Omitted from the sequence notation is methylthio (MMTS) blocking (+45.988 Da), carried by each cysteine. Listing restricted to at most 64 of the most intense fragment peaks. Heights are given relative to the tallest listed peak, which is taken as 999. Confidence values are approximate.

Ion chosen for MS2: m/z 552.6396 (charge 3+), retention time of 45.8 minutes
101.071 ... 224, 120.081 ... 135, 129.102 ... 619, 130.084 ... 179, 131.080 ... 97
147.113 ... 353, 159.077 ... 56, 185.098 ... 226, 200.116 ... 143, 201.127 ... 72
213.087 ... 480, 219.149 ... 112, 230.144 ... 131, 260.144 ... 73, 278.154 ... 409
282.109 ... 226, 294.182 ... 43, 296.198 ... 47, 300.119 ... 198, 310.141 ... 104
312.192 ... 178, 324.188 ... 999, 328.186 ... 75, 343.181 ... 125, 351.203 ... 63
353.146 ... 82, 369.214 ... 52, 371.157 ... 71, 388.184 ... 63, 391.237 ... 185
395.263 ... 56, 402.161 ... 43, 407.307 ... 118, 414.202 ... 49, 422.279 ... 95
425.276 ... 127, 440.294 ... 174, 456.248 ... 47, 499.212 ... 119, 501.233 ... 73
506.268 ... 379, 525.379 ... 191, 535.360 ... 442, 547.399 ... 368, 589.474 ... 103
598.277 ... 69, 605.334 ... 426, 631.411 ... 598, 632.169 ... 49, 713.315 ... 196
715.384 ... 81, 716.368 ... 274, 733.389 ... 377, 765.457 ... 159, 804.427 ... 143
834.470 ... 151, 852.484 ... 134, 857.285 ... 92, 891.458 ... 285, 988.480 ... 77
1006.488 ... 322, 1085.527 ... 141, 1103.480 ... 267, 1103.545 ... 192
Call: KTPLLPDSAQVN[Deamidated]IMK
Confidence: 50%
Close rivals: KTPILPDSAQVN[Deamidated]IMK, probability 50%
Assignments (first sequence): imm Q at 101.071 | y1-H2O at 129.102 | y1-NH3 at 130.084 | int(SA-CO) at 131.080 | y1 at 147.113 | int(SA) at 159.077 | int(PD) at 213.087 | y2-H2O at 260.144 | y2 at 278.154 | int(PDS-H2O) at 282.109 | int(TPL-H2O) at 294.182 | int(PDS) at 300.119 | int(TPL) at 312.192 | int(VN[Deamidated]I) at 328.186 | int(PDSA) at 371.157 | y3 at 391.237 | int(DSAQ) at 402.161 | b4-H2O at 422.279 | int(TPLL) at 425.276 | b4 at 440.294 | int(QVN[Deamidated]I) at 456.248 | int(PDSAQ) at 499.212 | y4 at 506.268 | b5-H2O at 535.360 | y5 at 605.334 | y6-NH3 at 716.368 | y6 at 733.389 | b7 at 765.457 | y7 at 804.427 | b8-H2O at 834.470 | b8 at 852.484 | y8 at 891.458 | y9-H2O at 988.480 | y9 at 1006.488 | y10-H2O at 1085.527 | y10 at 1103.545

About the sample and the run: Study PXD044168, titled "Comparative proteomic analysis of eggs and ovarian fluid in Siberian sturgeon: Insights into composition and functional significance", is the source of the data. The sample derives from Acipenser baerii. Proteins were digested with trypsin. The data come from Orbitrap Exploris 480.